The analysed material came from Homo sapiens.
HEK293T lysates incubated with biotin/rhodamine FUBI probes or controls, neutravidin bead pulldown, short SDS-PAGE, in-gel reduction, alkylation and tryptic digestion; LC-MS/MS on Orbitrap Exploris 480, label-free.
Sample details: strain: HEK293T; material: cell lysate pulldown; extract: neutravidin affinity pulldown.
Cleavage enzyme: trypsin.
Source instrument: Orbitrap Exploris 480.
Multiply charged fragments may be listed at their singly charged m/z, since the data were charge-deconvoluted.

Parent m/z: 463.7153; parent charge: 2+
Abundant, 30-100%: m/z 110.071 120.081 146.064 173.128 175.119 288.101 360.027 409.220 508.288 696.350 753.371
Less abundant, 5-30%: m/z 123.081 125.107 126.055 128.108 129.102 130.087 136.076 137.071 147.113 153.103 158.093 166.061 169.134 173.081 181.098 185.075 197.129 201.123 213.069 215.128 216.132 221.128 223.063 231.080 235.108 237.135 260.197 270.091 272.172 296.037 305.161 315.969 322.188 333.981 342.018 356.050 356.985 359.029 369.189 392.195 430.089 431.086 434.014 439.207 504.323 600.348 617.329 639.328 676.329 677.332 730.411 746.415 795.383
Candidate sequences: {"(+26)-M(ox)GGMVSFR": "90%"}
PTMs: an acetaldehyde adduct on the N-terminus and oxidation on M1; Precursor mass error: +1.1 ppm; Cleavages seen: 7 of 7; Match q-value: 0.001; Organism: Homo sapiens
Fragment annotation: imm F (120.081) | a1 (146.064) | y1-NH3 (158.093) | y1 (175.119) | b2-H2O (213.069) | b2 (231.080) | int(SF) (235.108) | b3-H2O (270.091) | b3 (288.101) | y2-NH3 (305.161) | y2 (322.188) | y3-NH3 (392.195) | y3 (409.220) | y4 (508.288) | y5 (639.328) | y6 (696.350) | y7 (753.371)